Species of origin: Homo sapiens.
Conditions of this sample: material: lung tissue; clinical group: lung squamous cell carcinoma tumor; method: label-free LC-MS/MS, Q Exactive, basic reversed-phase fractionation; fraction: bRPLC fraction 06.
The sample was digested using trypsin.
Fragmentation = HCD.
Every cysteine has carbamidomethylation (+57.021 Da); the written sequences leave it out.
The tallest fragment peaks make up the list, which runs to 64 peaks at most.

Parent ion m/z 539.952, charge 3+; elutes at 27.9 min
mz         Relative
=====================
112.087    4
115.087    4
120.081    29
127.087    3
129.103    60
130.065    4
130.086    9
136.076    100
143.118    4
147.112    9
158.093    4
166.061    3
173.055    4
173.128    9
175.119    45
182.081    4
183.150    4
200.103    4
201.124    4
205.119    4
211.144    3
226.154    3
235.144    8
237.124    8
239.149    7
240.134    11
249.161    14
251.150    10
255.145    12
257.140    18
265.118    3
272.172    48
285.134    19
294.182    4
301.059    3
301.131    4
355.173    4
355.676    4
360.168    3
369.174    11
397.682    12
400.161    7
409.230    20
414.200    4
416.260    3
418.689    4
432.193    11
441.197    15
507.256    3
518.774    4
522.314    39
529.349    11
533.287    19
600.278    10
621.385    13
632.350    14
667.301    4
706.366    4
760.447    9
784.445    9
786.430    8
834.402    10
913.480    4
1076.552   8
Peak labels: {"175.119": "y1+", "272.172": "y2+", "409.230": "y3+", "205.119": "y3++", "522.314": "y4+", "621.385": "y5+", "784.445": "y6+", "913.480": "y7+", "1076.552": "y8+", "173.055": "b2+", "414.200": "b4+", "834.402": "b7+", "158.093": "y1-NH3+", "255.145": "y2-NH3+", "251.150": "LH internal", "112.087": "imm. R-NH3", "136.076": "imm. Y"}
Leading candidate: N[Deamidated]GLQKYEYVLHPR
Assignment confidence: high
Mods: deamidation on N1
Elemental formula: C74H112N20O21
Intensity explained: 45%
Backbone bonds with an ion: 10 of 12
Measured neutral mass: 1616.834 Da